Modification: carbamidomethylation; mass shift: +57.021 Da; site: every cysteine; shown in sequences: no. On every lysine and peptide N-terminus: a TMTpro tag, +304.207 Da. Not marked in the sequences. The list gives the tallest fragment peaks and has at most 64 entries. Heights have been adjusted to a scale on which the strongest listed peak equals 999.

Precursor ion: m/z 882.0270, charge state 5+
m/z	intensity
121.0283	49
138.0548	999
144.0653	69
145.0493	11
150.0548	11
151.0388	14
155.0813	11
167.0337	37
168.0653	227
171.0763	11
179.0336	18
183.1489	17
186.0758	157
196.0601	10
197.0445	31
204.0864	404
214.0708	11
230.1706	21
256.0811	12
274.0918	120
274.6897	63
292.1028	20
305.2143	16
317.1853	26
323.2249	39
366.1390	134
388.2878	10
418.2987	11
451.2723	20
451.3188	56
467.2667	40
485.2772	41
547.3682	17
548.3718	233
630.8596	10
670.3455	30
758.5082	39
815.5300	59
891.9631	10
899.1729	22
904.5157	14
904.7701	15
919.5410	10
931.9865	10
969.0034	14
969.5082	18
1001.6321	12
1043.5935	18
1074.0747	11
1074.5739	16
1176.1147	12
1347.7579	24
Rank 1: LHINHNN(HexNAc4Hex5NeuAc1)LTESVGPLPK with an M+1 precursor (highly likely)
Modifications: an N-glycan of composition HexNAc4Hex5NeuAc1 on N7
Monoisotopic mass: 4404.0974 Da
Matched intensity: 82%
Backbone bonds with an ion: 8 of 16
Source protein: Lumican (LUM, P51884)
Protein's organism: Homo sapiens
Measured neutral mass: 4405.099 Da (M+1 peak)
Identified fragments:
121.0283	49	none
138.0548	999	ox HexNAc fragment
144.0653	69	ox HexNAc fragment
145.0493	11	none
150.0548	11	none
151.0388	14	none
155.0813	11	int. GP
167.0337	37	none
168.0653	227	ox HexNAc-2H2O
171.0763	11	none
179.0336	18	none
183.1489	17	none
186.0758	157	ox HexNAc-H2O
196.0601	10	none
197.0445	31	none
204.0864	404	ox HexNAc
214.0708	11	none
230.1706	21	none
256.0811	12	none
274.0918	120	ox NeuAc-H2O
274.6897	63	y2++
292.1028	20	ox NeuAc
305.2143	16	tag ion
317.1853	26	none
323.2249	39	none
366.1390	134	ox HexHexNAc
388.2878	10	none
418.2987	11	b1
451.2723	20	b5-H2O++
451.3188	56	y1
467.2667	40	none
485.2772	41	none
547.3682	17	none
548.3718	233	y2
630.8596	10	b8++
670.3455	30	none
758.5082	39	y4
815.5300	59	y5
891.9631	10	none
899.1729	22	none
904.5157	14	none
904.7701	15	none
919.5410	10	b5
931.9865	10	none
969.0034	14	none
969.5082	18	none
1001.6321	12	y7
1043.5935	18	none
1074.0747	11	none
1074.5739	16	Y4+++
1176.1147	12	none
1347.7579	24	Y1++

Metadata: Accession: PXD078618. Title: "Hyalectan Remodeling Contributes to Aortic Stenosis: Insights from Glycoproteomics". The sample under study is from Homo sapiens. Recorded for this sample: material: aortic valve leaflet; extract: guanidine HCl extract, glycopeptide enriched (HILIC-Z); multiplexed groups: control valve, noncalcified and calcified regions of diseased valve, pooled reference. Enzyme: trypsin. Measured on Orbitrap Ascend (HCD).